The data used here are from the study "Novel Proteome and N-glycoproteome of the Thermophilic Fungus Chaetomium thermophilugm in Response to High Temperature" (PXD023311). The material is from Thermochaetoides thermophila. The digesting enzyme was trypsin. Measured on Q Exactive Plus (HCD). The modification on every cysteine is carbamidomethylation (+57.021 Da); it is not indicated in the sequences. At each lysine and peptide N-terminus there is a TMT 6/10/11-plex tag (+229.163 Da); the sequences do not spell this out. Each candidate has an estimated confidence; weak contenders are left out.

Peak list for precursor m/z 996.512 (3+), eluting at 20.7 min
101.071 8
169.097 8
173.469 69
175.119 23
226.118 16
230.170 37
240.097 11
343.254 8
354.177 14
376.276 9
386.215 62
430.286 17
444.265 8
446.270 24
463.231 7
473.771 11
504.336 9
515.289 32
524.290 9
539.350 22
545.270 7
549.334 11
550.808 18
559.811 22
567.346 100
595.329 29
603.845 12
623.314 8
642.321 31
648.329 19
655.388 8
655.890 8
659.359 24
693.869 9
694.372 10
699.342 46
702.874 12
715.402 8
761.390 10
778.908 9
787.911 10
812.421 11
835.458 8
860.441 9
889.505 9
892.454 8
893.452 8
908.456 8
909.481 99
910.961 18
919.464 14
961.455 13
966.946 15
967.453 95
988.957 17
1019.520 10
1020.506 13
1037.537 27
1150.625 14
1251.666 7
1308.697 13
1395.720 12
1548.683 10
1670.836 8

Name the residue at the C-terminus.
R = arginine.

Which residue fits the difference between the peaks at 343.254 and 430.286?
The separation is 87.032, consistent with serine (S) at residue mass 87.032.

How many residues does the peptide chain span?
Peptide length = 28 residues.

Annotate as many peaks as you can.
175.119 y1 | 545.270 y5 | 642.321 y6 | 699.342 y7 | 812.421 y8 | 909.481 y9 | 1037.537 y10 | 1150.625 y11 | 1251.666 y12 | 1308.697 y13 | 1395.720 y14 | 1670.836 y17 | 343.254 b1 | 430.286 b2 | 567.346 b3 | 889.505 b6 | 473.771 b7^2 | 524.290 b8^2 | 559.811 b9^2 | 595.329 b10^2 | 659.359 b11^2 | 702.874 b12^2 | 919.464 b17^2 | 892.454 y9-NH3 | 1019.520 y10-H2O | 1020.506 y10-NH3 | 549.334 b3-H2O | 515.289 b8-H2O^2 | 550.808 b9-H2O^2 | 693.869 b12-H2O^2 | 787.911 b14-H2O^2 | 910.961 b17-NH3^2 | 539.350 a3 | 226.118 int. PQ | 101.071 immonium Q | 230.170 intact tag | 694.372 b12-H2O^2+i | 893.452 y9-NH3+i

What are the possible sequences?
1. LSHPPQGTAAQSSTSGTIQPLGPPSADR | good, 90%

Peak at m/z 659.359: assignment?
That peak, m/z 659.359, is b11^2: the first 11 residues (LSHPPQGTAAQ), charge 2+.

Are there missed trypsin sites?
Count: 0.